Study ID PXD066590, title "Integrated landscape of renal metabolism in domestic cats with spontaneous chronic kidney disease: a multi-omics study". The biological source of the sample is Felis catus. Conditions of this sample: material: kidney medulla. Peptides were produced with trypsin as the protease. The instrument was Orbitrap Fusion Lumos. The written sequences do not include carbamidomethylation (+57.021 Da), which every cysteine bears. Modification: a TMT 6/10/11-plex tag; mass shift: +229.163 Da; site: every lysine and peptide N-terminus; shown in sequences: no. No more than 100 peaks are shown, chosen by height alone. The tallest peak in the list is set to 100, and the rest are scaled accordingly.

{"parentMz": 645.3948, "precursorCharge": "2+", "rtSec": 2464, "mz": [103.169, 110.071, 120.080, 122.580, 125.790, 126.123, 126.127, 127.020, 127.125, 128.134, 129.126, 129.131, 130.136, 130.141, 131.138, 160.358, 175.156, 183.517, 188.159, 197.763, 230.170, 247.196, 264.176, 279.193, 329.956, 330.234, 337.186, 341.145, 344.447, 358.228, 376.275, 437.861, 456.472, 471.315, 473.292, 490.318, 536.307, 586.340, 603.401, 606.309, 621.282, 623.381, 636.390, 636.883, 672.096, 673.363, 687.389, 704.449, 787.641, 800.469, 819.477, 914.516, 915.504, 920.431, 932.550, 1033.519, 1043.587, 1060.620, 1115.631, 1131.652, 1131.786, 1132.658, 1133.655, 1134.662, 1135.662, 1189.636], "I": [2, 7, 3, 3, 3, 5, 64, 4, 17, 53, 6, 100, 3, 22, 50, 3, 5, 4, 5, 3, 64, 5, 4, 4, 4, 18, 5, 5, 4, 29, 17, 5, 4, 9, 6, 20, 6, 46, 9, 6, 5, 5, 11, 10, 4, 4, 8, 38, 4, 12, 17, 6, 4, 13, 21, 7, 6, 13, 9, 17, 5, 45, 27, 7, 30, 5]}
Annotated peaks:
mz,ion
126.123,reporter
126.127,reporter
127.125,reporter
128.134,reporter
129.126,reporter
129.131,reporter
130.136,reporter
130.141,reporter
131.138,reporter
230.170,whole tag
330.234,a1
358.228,b1
376.275,y1
471.315,b2
473.292,y2-NH3
490.318,y2
586.340,b3
603.401,y3
636.390,p-H2O++
636.883,p-NH3++
687.389,b4
704.449,y4
800.469,b5
819.477,y5
914.516,b6
ID: QLDTLNK
Posterior probability: 99%
Modifications: only the fixed ones
Chemical formula: C51[13C]8H102N12[15N]2O17
Mass error: -0.5 ppm
Explained intensity: 66%
Cleavages seen: 6 of 6
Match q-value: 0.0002
From protein: Aldo-keto reductase family 1 member A1 (AKR1A1, A0ABI8A098)
Protein's organism: Felis catus